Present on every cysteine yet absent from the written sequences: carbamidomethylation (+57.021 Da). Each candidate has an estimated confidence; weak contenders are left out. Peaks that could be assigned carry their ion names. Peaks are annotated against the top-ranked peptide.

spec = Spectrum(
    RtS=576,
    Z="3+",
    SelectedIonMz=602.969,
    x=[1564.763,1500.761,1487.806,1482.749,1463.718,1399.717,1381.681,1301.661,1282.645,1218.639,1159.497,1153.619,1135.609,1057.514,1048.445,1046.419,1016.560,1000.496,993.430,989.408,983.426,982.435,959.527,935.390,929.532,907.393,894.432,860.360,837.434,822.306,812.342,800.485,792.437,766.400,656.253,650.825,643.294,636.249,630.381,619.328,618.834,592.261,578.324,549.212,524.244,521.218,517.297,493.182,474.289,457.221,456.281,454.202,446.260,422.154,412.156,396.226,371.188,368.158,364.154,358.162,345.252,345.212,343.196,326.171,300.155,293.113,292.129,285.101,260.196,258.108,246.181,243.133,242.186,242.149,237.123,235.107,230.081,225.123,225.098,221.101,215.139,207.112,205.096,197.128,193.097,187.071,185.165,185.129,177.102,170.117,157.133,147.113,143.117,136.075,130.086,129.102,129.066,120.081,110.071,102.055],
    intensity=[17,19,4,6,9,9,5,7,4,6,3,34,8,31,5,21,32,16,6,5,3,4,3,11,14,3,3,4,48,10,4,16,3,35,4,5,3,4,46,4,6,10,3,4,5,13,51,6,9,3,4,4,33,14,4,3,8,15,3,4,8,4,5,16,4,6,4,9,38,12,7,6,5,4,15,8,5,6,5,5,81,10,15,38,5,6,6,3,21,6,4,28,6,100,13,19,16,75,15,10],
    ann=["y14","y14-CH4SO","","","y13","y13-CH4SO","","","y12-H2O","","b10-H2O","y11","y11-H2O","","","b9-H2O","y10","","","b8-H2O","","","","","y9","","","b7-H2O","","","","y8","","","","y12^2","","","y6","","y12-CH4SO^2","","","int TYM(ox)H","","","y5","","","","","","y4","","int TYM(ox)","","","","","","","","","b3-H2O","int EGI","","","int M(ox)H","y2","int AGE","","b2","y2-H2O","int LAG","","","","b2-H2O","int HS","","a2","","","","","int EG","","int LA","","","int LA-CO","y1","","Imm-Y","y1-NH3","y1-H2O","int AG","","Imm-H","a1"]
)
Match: EITYM(ox)HSEGILAGELK (0.99)
Chemical formula: C79H127N19O27S
Explained intensity: 56%
Precursor neutral mass: 1805.885 Da
Order not shown by the fragments: E1-I2, G9-I10, G13-E14

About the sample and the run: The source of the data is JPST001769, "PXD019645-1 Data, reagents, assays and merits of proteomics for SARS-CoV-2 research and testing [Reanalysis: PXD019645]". Digestion enzyme: trypsin. What were the spectra measured on? Orbitrap Fusion Lumos.